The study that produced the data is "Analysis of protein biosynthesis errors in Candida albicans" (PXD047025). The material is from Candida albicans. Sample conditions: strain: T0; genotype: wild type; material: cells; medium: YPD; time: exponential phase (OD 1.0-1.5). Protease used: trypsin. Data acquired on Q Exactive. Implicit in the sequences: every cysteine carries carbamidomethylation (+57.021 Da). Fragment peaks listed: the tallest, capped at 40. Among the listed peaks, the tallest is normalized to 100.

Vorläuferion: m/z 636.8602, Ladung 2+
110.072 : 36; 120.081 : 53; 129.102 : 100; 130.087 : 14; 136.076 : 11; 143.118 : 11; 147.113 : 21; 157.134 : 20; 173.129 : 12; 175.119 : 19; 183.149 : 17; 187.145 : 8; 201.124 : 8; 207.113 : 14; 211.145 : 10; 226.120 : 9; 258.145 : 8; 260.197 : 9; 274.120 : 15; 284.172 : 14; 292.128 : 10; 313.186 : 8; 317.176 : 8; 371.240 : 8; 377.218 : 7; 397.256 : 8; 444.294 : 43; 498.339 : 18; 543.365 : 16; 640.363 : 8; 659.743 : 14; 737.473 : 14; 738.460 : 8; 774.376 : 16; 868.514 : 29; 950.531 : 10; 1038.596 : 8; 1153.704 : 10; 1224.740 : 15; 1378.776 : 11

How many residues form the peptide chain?
11 residues long.

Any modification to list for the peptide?
No.

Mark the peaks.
{"immonium H": 110.072, "immonium F": 120.081, "y1-H2O": 129.102, "y1-NH3": 130.087, "y1": 147.113, "a2": 207.113, "int SGL": 258.145, "b3-H2O": 274.120, "y2": 284.172, "b3": 292.128, "y3": 397.256, "y6": 737.473, "y7": 868.514, "y9": 1038.596}

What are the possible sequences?
FSGLMVQLLHK
Estimated confidence: high, 99%

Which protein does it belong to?
Ribosomal RNA small subunit methyltransferase NEP1 (NEP1, Q9P8P7), residues 152 to 162; the same sequence is also encoded elsewhere (other genes: 1).